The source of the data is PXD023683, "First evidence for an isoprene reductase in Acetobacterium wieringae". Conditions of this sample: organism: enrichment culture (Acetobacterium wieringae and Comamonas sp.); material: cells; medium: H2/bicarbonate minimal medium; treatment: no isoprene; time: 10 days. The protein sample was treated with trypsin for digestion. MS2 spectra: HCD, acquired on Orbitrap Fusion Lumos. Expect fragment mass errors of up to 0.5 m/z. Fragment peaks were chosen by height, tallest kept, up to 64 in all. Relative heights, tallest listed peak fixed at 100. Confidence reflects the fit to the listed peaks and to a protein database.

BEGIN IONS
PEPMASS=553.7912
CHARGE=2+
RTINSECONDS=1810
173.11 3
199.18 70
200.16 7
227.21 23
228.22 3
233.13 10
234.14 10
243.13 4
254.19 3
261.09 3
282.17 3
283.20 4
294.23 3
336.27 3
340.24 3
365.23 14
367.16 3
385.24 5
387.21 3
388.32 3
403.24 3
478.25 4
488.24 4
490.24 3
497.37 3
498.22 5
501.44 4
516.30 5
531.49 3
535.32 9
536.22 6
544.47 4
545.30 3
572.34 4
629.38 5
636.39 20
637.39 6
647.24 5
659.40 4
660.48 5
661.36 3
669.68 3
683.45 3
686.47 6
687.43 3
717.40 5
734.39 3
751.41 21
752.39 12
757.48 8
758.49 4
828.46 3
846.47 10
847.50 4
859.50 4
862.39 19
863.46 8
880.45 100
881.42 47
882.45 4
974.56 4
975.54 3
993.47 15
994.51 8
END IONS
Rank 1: LIEDTGLMSK (99%)
Calculated mass: 1105.5689 Da; Bond coverage: 8 of 9; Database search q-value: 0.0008
Fragment annotation: 880.45: y8, 199.18: a2, 881.42: y8 M+1, 227.21: b2, 751.41: y7, 636.39: y6, 862.39: y8-H2O, 993.47: y9, 365.23: y3, 752.39: y7 M+1, 234.14: y2, 535.32: y5, 994.51: y9 M+1, 637.39: y6 M+1, 629.38: b6, 572.34: b5, 478.25: y4, 734.39: y7-NH3